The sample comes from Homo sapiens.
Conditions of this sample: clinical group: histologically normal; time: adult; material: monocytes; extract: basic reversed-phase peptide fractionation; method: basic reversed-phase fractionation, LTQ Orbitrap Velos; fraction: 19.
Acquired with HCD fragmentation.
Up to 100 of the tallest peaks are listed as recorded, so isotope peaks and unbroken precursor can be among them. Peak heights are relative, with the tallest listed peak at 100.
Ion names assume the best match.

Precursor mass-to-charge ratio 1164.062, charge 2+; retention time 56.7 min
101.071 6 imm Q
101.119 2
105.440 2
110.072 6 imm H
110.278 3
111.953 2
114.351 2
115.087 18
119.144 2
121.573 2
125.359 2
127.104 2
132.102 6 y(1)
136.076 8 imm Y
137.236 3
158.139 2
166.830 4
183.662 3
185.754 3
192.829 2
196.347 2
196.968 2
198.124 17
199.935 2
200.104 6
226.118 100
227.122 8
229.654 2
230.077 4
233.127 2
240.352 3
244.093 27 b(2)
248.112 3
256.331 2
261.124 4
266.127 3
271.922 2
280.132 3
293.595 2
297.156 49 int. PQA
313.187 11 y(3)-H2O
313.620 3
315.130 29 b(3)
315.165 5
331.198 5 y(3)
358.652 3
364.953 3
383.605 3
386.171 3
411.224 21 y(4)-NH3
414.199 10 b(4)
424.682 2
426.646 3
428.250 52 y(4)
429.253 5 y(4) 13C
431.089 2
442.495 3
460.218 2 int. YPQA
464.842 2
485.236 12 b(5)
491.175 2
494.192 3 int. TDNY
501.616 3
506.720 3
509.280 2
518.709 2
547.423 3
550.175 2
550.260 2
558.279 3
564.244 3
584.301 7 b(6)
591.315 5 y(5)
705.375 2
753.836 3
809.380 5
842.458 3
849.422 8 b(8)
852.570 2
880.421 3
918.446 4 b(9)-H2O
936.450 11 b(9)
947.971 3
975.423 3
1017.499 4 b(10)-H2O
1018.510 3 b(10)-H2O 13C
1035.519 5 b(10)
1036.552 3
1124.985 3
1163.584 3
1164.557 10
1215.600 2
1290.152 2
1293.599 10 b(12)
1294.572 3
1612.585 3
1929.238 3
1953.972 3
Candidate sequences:
1) DQAVAVQHSVEEITDNYPQAI | 99%
PTMs: none
Molecular formula: C100H155N27O37
Share of listed intensity explained: 48%
Cleavages seen: 13 of 20
Protein match: DNA-dependent protein kinase catalytic subunit (PRKDC, P78527)
Location: 3509-3529
Organism: Homo sapiens